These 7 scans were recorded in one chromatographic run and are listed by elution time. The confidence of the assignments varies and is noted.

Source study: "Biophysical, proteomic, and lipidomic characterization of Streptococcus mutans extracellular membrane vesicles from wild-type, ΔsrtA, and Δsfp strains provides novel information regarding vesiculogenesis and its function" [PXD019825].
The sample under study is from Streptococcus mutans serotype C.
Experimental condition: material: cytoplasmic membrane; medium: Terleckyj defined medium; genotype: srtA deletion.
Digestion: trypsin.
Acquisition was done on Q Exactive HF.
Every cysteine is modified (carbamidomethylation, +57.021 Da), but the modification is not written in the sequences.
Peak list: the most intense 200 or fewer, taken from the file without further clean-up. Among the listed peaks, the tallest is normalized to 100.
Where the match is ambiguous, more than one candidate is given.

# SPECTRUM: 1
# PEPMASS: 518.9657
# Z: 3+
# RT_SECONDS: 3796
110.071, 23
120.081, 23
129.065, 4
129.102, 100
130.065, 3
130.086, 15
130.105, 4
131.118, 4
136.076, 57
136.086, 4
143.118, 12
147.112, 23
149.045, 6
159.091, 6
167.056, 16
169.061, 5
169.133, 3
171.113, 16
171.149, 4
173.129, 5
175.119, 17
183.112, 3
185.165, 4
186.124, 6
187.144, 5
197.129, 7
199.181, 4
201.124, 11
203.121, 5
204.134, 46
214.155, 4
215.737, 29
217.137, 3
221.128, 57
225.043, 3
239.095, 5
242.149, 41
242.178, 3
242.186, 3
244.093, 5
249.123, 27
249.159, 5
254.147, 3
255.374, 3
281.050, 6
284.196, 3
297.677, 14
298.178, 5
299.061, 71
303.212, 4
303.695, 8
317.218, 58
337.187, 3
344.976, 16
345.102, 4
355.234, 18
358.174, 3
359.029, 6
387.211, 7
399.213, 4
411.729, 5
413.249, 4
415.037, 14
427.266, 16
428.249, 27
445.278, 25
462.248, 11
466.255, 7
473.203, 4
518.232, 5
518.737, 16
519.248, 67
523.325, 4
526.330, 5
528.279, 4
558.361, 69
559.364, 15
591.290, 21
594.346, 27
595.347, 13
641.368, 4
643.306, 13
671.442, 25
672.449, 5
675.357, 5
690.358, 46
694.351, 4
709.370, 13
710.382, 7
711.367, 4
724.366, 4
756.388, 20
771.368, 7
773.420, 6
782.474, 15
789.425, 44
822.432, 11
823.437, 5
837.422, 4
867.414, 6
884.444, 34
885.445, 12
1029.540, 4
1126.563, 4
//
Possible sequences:
- LGLKNN(+0.98)DQILQIGK: 0.90
- LGLKN(+0.98)NDQILQIGK: 0.05
The site of the modification is ambiguous.
PTMs: deamidation on N6
Backbone bonds with an ion: 11 of 13
Observed mass: 1553.875 Da
Interpreted peaks under the best match: 129.102 is y1-H2O, 130.086 is y1-NH3, 130.105 is y1-H2O iso1, 143.118 is a2, 147.112 is y1, 171.113 is b2, 186.124 is y2-H2O, 204.134 is y2, 284.196 is b3, 317.218 is y3, 345.102 is internal NN(+0.98)D, 355.234 is internal QIL, 358.174 is internal KNN(+0.98), 413.249 is internal GLKN, 427.266 is y4-H2O, 428.249 is y4-NH3, 445.278 is y4, 526.330 is b5, 558.361 is y5, 559.364 is y5 iso1, 641.368 is b6, 671.442 is y6, 672.449 is y6 iso1, 756.388 is b7, 782.474 is y7-NH3, 867.414 is b8-NH3, 884.444 is b8, 885.445 is b8 iso1, 1029.540 is y9, 1126.563 is y10-NH3

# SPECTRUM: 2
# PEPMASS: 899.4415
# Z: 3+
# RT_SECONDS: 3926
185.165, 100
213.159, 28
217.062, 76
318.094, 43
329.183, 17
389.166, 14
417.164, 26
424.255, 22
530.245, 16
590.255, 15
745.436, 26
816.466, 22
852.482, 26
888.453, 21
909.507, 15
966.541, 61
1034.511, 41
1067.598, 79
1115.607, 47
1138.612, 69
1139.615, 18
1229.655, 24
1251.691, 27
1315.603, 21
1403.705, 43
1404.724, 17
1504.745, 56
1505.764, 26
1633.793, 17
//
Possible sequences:
- LVSDDVYEAAQ(+0.98)TSSNGLEASQVQKR: 0.65
- LVSDDVYEAAQTSSN(+0.98)GLEASQVQKR: 0.15
- LVSDDVYEAAQTSSNGLEASQVQKR as its M+1 isotope: 0.05
- none of these: 0.15
Observed mass: 2695.303 Da
Interpreted peaks under the best match: 185.165 is a2, 213.159 is b2, 318.094 is internal SDD, 389.166 is internal AQ(+0.98)TS, 417.164 is internal VSDD, 530.245 is b5, 745.436 is y6, 816.466 is y7, 888.453 is y17^2, 1034.511 is y19^2, 1115.607 is y10, 1229.655 is y11, 1403.705 is y13, 1504.745 is y14, 1633.793 is y15

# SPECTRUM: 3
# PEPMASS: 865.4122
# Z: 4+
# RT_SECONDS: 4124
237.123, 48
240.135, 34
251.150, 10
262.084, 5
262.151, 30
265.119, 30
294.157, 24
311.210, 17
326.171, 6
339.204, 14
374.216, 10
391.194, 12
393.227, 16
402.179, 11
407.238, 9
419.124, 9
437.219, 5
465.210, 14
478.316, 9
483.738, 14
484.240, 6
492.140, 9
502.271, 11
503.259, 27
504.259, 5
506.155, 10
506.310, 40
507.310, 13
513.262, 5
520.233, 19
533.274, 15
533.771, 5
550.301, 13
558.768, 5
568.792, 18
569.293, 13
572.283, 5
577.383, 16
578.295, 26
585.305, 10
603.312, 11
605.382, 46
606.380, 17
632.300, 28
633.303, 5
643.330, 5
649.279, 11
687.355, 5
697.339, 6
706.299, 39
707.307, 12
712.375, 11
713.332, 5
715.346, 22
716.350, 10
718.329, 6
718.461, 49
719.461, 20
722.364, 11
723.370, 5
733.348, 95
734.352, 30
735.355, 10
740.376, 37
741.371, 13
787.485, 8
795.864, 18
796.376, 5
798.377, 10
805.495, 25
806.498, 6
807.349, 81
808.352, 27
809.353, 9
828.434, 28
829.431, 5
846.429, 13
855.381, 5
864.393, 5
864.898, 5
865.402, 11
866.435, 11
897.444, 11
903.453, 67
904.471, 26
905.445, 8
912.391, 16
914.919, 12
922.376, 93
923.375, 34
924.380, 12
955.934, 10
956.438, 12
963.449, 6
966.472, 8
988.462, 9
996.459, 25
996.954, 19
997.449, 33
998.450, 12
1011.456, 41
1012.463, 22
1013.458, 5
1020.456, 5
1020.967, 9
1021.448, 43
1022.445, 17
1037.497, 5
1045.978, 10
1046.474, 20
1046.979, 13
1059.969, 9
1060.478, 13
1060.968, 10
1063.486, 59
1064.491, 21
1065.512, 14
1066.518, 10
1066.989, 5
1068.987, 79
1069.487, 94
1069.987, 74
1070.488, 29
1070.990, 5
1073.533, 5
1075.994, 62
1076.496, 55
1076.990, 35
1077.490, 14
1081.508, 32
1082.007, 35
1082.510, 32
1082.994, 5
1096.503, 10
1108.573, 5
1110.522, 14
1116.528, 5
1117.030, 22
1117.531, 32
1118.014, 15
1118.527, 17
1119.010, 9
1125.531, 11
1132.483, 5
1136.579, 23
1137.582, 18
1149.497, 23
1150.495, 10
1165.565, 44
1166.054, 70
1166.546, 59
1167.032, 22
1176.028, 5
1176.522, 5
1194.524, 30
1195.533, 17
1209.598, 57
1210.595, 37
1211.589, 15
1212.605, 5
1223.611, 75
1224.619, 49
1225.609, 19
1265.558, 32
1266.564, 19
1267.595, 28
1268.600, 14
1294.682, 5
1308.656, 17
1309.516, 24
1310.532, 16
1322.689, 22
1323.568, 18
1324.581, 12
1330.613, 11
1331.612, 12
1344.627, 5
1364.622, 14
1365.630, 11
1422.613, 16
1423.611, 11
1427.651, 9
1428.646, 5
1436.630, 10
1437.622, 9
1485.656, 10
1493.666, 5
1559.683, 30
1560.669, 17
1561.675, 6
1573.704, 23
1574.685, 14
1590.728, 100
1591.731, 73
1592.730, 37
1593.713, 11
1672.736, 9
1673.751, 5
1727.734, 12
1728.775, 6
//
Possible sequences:
- LVVGHVLSCEDVPE(+14.02)THLHLCQVDTGEEESR: 0.65
- LVVGHVLSCE(+14.02)DVPETHLHLCQVDTGEEESR: 0.15
- LVVGHVLSCED(+14.02)VPETHLHLCQVDTGEEESR: 0.05
- none of these: 0.15
The site of the modification is ambiguous.
Observed mass: 3457.620 Da
Interpreted peaks under the best match: 262.151 is y2, 294.157 is internal VGH, 391.194 is y3, 393.227 is internal VVGH, 402.179 is internal LCQ, 407.238 is internal GHVL, 478.316 is a5, 492.140 is internal SCED, 506.310 is b5, 507.310 is b5 iso1, 520.233 is y4, 577.383 is a6, 605.382 is b6, 606.380 is b6 iso1, 649.279 is y5, 706.299 is y6, 707.307 is y6 iso1, 718.461 is b7, 719.461 is b7 iso1, 787.485 is b8-H2O, 805.495 is b8, 806.498 is b8 iso1, 807.349 is y7, 808.352 is y7 iso1, 809.353 is y7 iso2, 846.429 is b22^3, 922.376 is y8, 923.375 is y8 iso1, 924.380 is y8 iso2, 955.934 is y16^2, 956.438 is y16^2 iso1, 1021.448 is y9, 1022.445 is y9 iso1, 1066.989 is y18-H2O^2, 1075.994 is y18^2, 1076.496 is y18^2 iso1, 1076.990 is y18^2 iso2, 1077.490 is y18^2 iso3, 1116.528 is y19-H2O^2, 1117.030 is y19-NH3^2, 1117.531 is y19-NH3^2 iso1, 1125.531 is y19^2, 1132.483 is y10-NH3, 1149.497 is y10, 1150.495 is y10 iso1, 1209.598 is b11, 1210.595 is b11 iso1, 1211.589 is b11 iso2, 1308.656 is b12, 1309.516 is y11, 1422.613 is y12, 1423.611 is y12 iso1, 1427.651 is y24^2, 1559.683 is y13, 1590.728 is b28-NH3^2, 1672.736 is y14, 1673.751 is y14 iso1

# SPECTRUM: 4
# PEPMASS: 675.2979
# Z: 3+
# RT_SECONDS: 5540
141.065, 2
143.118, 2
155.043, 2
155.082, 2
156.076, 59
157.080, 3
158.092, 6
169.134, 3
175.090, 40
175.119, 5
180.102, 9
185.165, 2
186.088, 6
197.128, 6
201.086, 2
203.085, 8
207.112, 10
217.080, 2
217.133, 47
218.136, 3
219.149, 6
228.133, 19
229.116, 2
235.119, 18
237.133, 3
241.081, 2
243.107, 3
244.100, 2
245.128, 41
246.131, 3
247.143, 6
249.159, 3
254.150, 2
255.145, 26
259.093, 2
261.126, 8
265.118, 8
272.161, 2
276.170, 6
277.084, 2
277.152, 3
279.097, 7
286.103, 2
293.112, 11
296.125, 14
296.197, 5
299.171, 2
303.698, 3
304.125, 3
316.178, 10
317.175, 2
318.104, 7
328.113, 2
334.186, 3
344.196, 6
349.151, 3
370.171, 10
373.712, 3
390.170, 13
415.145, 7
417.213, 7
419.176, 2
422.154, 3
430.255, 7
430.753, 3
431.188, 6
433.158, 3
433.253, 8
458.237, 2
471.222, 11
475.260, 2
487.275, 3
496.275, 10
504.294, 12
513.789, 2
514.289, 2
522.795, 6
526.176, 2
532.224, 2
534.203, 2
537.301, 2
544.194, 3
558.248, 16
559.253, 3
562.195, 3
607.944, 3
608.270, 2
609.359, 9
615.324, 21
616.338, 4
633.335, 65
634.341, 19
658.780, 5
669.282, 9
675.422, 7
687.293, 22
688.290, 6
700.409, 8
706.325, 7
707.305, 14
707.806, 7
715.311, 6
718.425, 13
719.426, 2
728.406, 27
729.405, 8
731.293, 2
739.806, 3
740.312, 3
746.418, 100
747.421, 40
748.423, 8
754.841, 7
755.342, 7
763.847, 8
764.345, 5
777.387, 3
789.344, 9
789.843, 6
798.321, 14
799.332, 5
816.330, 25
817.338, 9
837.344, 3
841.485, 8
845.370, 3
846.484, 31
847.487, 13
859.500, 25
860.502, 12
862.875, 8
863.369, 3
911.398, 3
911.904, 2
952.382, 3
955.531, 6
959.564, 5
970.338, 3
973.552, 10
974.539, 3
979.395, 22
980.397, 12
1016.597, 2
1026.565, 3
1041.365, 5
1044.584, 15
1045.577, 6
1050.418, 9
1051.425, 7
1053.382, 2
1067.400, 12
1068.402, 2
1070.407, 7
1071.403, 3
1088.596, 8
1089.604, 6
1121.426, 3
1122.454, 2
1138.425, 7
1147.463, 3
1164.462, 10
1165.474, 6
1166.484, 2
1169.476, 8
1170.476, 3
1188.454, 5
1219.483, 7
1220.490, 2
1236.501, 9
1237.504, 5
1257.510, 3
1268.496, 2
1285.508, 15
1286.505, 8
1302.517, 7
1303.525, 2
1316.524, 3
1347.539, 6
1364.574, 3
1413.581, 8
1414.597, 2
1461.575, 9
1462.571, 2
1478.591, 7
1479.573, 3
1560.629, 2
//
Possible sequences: none found
Observed mass: 2022.872 Da

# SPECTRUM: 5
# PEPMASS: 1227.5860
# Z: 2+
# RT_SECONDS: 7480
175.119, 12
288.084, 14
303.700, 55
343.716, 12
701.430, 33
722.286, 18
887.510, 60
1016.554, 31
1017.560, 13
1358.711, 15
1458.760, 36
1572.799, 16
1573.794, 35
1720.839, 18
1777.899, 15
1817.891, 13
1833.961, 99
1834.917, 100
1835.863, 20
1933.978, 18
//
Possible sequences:
- DNGYAVGGFN(+0.98)TNNLEWTQAILR: 0.40
- DNGYAVGGFNTN(+0.98)NLEWTQAILR: 0.30
- DNGYAVGGFNTNN(+0.98)LEWTQAILR: 0.20
The site of the modification is ambiguous.
Observed mass: 2453.157 Da
Interpreted peaks under the best match: 175.119 is y1, 701.430 is y6, 887.510 is y7, 1016.554 is y8, 1017.560 is y8 iso1, 1458.760 is y12, 1573.794 is y13, 1777.899 is y15, 1817.891 is y16-NH3, 1834.917 is y16, 1933.978 is y17

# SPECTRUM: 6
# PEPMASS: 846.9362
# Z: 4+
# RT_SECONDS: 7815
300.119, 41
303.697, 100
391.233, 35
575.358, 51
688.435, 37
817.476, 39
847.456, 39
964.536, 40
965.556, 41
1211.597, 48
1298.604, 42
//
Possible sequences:
- DALGEDVIKQHIISHTESISDMFELAIMLK as its M+1 isotope: 0.60
- none of these: 0.40
Observed mass: 3383.716 Da (M+1 peak)
Interpreted peaks: 391.233 is y3, 575.358 is y5, 688.435 is y6, 817.476 is y7, 964.536 is y8

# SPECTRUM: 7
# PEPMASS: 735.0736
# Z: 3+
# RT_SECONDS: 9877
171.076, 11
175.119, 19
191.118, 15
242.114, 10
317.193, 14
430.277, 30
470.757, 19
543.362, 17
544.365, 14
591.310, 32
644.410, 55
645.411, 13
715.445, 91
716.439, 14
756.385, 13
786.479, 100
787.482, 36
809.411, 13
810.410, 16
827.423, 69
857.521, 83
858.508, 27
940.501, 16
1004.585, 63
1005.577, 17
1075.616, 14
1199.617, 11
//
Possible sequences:
- QN(+0.98)GLATLGAISTAFAAATLIAAR: 0.95
PTMs: deamidation on N2
Backbone bonds with an ion: 13 of 22
Observed mass: 2202.199 Da
Interpreted peaks: 175.119 is y1, 317.193 is y3, 430.277 is y4, 543.362 is y5, 644.410 is y6, 645.411 is y6 iso1, 715.445 is y7, 756.385 is b8, 786.479 is y8, 787.482 is y8 iso1, 809.411 is b9-H2O, 810.410 is b9-NH3, 827.423 is b9, 857.521 is y9, 940.501 is b10, 1004.585 is y10, 1075.616 is y11, 1199.617 is b13